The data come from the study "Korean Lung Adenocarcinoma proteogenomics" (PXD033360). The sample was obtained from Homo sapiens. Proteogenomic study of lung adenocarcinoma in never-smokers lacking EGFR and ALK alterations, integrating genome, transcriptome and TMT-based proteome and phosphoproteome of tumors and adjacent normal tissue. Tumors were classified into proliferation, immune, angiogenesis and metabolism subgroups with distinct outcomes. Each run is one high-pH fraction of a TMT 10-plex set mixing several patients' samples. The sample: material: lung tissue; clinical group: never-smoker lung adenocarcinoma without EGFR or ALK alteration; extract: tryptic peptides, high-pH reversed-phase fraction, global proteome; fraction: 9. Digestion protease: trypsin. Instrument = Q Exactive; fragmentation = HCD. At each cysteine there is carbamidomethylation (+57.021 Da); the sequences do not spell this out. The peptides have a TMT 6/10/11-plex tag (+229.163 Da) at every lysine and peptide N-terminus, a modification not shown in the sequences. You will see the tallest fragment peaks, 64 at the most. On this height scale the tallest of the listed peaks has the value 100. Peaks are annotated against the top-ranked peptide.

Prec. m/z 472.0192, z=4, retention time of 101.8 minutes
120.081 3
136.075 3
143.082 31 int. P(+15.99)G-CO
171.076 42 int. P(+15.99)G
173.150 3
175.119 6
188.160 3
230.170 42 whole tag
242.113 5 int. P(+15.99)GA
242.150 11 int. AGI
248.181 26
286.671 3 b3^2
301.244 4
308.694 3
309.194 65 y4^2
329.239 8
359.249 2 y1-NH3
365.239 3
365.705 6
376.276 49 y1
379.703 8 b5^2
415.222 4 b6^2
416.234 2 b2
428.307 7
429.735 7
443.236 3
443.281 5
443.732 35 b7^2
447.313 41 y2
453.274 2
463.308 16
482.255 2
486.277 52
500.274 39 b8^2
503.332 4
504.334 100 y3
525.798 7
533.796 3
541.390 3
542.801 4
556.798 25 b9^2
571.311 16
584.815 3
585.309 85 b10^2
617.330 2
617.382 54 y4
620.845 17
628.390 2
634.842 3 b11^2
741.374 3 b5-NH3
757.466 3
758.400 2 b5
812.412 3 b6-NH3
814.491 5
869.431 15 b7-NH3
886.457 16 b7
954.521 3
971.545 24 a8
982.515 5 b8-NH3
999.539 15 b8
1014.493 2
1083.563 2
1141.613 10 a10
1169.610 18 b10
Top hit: GERGEAGIP(+15.99)GVP(+15.99)GAK (90%)
Modified residues: oxidation on P9 and oxidation on P12
Formula: C75[13C]8H139N21[15N]2O26
Calculated monoisotopic mass: 1884.0471 Da
Bond coverage: 12 of 14
Protein: Collagen alpha-1(III) chain (COL3A1, P02461)
Taxon: Homo sapiens
Precursor neutral mass: 1884.048 Da